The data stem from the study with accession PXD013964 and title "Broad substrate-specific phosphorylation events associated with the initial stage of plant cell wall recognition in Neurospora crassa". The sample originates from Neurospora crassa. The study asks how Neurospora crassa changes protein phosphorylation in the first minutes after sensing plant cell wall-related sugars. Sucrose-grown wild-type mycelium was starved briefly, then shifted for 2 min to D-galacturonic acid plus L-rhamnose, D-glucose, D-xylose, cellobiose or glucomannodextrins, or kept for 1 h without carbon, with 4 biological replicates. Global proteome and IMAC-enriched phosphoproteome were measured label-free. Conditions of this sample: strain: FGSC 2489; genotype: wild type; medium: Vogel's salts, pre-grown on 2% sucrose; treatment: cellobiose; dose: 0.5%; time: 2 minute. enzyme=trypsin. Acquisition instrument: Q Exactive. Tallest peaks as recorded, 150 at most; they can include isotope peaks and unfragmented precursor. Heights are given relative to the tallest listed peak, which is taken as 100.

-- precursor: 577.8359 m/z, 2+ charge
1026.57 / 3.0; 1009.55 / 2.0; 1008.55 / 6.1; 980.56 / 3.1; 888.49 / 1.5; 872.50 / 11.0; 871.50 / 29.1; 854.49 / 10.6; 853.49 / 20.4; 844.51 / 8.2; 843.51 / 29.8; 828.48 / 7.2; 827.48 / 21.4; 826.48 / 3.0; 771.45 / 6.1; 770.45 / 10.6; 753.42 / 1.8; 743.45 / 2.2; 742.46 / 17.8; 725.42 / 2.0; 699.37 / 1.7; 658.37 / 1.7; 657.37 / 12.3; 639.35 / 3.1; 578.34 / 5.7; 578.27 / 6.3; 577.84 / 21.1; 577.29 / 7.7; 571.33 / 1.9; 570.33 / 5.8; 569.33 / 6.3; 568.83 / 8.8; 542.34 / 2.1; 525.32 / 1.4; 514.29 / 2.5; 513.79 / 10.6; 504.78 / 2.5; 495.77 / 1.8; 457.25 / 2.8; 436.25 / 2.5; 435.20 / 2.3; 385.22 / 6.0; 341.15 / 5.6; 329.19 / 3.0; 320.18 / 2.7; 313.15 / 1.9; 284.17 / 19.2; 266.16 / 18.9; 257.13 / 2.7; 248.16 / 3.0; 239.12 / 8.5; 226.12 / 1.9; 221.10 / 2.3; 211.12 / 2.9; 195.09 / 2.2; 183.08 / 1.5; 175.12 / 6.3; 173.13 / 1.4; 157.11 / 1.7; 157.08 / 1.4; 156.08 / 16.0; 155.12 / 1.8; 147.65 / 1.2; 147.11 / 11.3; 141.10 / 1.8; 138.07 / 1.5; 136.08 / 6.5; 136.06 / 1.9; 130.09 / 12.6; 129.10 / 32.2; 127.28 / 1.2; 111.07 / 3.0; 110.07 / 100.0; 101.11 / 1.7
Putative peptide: RATQLSLTHK (almost certain)
Mods: none
Formula: C49H87N17O15
Calculated monoisotopic mass: 1153.6568 Da
Mass error: +0.4 ppm
Share of listed intensity explained: 74%
Backbone bonds with an ion: 6 of 9
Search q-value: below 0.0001
From protein: Cytochrome b-c1 complex subunit 7 (qcr7, Q871K1)
Protein positions: 72-81
Precursor neutral mass: 1153.657 Da
Assigned peaks: 101.11 is K immonium, 110.07 is H immonium, 111.07 is H immonium+i, 129.10 is y1-H2O, 130.09 is y1-NH3, 147.11 is y1, 211.12 is b2-NH3, 221.10 is internal-TH-H2O, 239.12 is internal-TH, 266.16 is y2-H2O, 284.17 is y2, 320.18 is b6-H2O²⁺, 329.19 is b3, 385.22 is y3, 436.25 is b8²⁺, 457.25 is b4, 495.77 is b9-H2O²⁺, 504.78 is b9²⁺, 568.83 is p-H2O²⁺, 569.33 is p-H2O²⁺+i, 577.84 is p²⁺, 578.34 is p²⁺+i, 639.35 is b6-H2O, 657.37 is b6, 658.37 is b6+i, 742.46 is a7, 753.42 is b7-NH3, 770.45 is b7, 771.45 is b7+i, 826.48 is y7, 843.51 is a8, 844.51 is a8+i, 853.49 is b8-H2O, 871.50 is b8, 872.50 is b8+i, 980.56 is y9-H2O, 1008.55 is b9, 1009.55 is b9+i